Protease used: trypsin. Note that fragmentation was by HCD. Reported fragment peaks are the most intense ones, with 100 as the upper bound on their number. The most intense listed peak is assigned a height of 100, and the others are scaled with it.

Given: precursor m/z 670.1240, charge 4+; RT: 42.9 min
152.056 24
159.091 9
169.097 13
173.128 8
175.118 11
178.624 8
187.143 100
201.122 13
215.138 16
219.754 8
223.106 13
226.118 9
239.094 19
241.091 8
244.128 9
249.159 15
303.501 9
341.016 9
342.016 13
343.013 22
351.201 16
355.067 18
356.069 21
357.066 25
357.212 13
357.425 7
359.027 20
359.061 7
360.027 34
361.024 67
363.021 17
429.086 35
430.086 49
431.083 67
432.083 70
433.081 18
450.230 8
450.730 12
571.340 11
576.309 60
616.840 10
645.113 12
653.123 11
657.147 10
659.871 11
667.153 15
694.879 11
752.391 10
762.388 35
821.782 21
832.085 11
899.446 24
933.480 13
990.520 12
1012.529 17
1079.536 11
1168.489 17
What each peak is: y(3) 351.20, y(5) 576.31, y(6) 762.39, y(7) 899.45, y(7)++ 450.23, y(8) 1012.53, y(15)++ 933.48, y(20)+++ 821.78, b(2) 215.14, b(5) 571.34, a(2) 187.14, int(LKD) 357.21, immonium W 159.09
Possible identities:
- TLKDLKLSYLDVYLIHWPQGFK - 0.90
Chemical formula: C130H197N29O32; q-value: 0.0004; Order not fixed by the main ion series: T1-L2, K3-L5, K6-L7, S8-L14, P18-Q19, G20-K22